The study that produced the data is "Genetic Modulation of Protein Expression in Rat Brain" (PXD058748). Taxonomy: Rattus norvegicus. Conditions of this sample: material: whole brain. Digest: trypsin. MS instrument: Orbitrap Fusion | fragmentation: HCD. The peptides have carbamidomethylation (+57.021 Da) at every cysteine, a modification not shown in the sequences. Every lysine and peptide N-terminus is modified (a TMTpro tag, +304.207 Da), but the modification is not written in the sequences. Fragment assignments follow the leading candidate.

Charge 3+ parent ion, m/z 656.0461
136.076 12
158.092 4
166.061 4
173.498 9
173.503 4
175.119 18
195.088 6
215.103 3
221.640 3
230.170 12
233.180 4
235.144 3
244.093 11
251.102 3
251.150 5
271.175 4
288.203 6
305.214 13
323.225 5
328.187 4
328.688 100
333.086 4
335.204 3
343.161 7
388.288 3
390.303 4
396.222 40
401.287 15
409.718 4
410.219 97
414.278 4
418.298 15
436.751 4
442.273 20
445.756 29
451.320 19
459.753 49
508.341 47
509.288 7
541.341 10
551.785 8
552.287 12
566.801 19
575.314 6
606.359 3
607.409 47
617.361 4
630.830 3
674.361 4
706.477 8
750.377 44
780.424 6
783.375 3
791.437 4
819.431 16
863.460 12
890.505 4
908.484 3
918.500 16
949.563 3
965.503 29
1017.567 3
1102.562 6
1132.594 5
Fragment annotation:
immonium Y 136.076
int. VD 215.103
b1++ 221.640
int. DQ 244.093
b2++ 271.175
whole tag 305.214
b3++ 328.688
int. VDQ 343.161
b4++ 410.219
a1+ 414.278
b1+ 442.273
y1+ 451.320
b5++ 459.753
y2+ 508.341
b6++ 509.288
b2+ 541.341
b7++ 566.801
y3+ 607.409
b8++ 630.830
y4+ 706.477
a4+ 791.437
b4+ 819.431
a5+ 890.505
b5+ 918.500
y6+ 949.563
b6+ 1017.567
b7+ 1132.594
Leading candidate: HVDYVVDQVVGK, probability 0.99
Modifications: only the fixed ones | Molecular formula: C77[13C]14H146N18[15N]4O25 | Calculated mass: 1965.1181 Da | Matched intensity: 61% | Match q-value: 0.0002
Probable second peptide in the scan: ICGDIHGQYTDLLR, charge 3, m/z 655.68; its peaks: y1+ 175.119, y2+ 288.203, y3+ 401.287, y5+ 617.361, b4+ 750.377, y6+ 780.424, b5+ 863.460, y7+ 908.484, y8+ 965.503, y9+ 1102.562